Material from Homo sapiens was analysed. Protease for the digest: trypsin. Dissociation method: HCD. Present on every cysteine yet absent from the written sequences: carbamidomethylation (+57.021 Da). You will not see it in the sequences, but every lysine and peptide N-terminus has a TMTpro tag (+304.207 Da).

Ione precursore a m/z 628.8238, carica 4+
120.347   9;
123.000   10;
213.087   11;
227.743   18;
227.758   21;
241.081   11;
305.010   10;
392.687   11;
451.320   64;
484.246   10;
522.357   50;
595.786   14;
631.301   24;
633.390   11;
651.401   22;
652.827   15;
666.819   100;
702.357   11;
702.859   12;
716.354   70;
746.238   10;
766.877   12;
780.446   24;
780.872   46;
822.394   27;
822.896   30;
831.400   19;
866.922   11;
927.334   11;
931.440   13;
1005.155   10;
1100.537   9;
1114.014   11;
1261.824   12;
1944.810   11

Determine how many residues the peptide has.
18 residues in total.

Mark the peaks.
451.320 -> y1 +K | 522.357 -> y2 +A | 651.401 -> y3 +E | 780.446 -> y4 +E | 595.786 -> b8^2 | 631.301 -> b9^2 +A | 666.819 -> b10^2 +A | 716.354 -> b11^2 +V | 780.872 -> b12^2 +E | 831.400 -> b13^2 +T | 866.922 -> b14^2 +A | 931.440 -> b15^2 +E | 633.390 -> y3-H2O | 822.394 -> b13-H2O^2 | 822.896 -> b13-NH3^2

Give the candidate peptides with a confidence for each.
SDEPARDDAAVETAEEAK - 99%

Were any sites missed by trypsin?
1, C-terminal to R6.

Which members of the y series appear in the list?
y1, y2, y3 and y4.